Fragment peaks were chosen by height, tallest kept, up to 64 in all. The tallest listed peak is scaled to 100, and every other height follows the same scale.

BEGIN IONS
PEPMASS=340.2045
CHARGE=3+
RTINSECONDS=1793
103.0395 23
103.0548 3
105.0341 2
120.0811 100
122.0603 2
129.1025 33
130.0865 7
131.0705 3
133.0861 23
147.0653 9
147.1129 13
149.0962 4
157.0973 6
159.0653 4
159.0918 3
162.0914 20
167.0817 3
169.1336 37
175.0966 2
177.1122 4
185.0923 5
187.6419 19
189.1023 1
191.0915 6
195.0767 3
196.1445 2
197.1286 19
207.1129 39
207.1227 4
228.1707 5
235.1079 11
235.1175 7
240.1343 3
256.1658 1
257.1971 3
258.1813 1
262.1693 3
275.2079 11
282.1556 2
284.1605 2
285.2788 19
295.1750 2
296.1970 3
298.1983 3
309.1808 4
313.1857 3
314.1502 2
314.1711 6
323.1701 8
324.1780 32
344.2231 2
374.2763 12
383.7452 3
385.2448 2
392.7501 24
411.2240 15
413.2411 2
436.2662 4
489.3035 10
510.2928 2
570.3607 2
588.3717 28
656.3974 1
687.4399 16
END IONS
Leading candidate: FSPVVDVKK 99%
Modifications: none | Molecular formula: C48H79N11O13 | Calculated monoisotopic mass: 1017.5859 Da | Share of listed intensity explained: 69% | From protein: Reticulophagy regulator 2 (RETREG2, Q8NC44) | Species: Homo sapiens | Neutral mass: 1017.592 Da | Residues whose order the peaks leave open: none
Peak assignments:
- imm. F, 120.08
- y1-H2O, 129.10
- y1-NH3, 130.09
- y1, 147.11
- int SP-CO, 157.10
- int SP-H2O, 167.08
- int PV-CO, 169.13
- int SP, 185.09
- y3++, 187.64
- int PV, 197.13
- a2, 207.11
- int VK, 228.17
- b2, 235.11
- y2-H2O, 257.20
- y2-NH3, 258.18
- y7+++, 262.17
- y2, 275.21
- int SPV, 284.16
- int PVV, 296.20
- b3-H2O, 314.15
- int VVD, 314.17
- y6++, 344.22
- y3, 374.28
- y7-H2O++, 383.75
- y7++, 392.75
- int PVVD, 411.22
- int VVDV, 413.24
- y8++, 436.27
- y4, 489.30
- int PVVDV, 510.29
- y5-H2O, 570.36
- y5, 588.37
- y6, 687.44

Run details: Taxonomy: Homo sapiens. Fragmented by HCD.